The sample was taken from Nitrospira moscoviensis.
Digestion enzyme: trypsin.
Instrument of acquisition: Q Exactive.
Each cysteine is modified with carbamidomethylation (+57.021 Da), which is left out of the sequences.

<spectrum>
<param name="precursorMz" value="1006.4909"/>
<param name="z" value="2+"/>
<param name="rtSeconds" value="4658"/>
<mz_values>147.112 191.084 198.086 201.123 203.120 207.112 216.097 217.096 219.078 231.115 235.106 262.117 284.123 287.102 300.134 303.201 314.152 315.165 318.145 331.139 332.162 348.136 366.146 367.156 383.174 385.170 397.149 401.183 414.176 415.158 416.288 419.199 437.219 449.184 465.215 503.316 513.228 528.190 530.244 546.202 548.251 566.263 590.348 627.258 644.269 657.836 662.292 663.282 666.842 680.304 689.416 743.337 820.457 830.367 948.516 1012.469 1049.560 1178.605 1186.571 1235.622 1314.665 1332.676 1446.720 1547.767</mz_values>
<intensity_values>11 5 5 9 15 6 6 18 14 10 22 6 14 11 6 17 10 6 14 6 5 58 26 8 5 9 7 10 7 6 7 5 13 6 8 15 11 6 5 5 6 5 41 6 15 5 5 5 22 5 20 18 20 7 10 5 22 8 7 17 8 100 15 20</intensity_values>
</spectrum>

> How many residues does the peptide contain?
Residues: 19.

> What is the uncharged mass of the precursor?
Applying (m/z − 1.00728) × 2 yields 2010.967 Da.

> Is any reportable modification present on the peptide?
No modification to report.

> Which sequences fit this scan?
FSMVTNPGETQMVSSLGVK (prob. 99%)

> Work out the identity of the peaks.
1332.676 y13, 348.136 b3-H2O, 590.348 y6, 366.146 b3, 1049.560 y10, 666.842 y13++, 235.106 b2, 689.416 y7, 820.457 y8, 1547.767 y15, 217.096 b2-H2O, 303.201 y3, 1235.622 y12, 1446.720 y14, 203.120 MV-CO internal, 503.316 y5, 644.269 PGETQM internal, 219.078 SM internal, 318.145 SMV internal, 284.123 PGE internal, 437.219 a4, 147.112 y1, 513.228 PGETQ internal, 231.115 MV internal, 948.516 y9, 314.152 MVT-H2O internal, 201.123 VT internal, 385.170 PGET internal, 465.215 b4, 1314.665 y13-H2O, 1178.605 y11, 416.288 y4, 207.112 a2, 300.134 SMV-H2O internal, 216.097 TN internal, 315.165 VTN internal, 548.251 b5-H2O, 191.084 SM-CO internal, 566.263 b5, 198.086 TN-H2O internal, 662.292 b6-H2O, 680.304 b6, 657.836 y13-H2O++, 663.282 b6-NH3, 332.162 MVT internal

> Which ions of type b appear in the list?
b2, b3, b4, b5 and b6.

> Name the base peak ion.
The ion observed at m/z 1332.676 is y13. It represents the last 13 residues (PGETQMVSSLGVK), charge 1+.

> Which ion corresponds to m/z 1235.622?
m/z 1235.622 represents y12, namely the last 12 residues (GETQMVSSLGVK), charge 1+.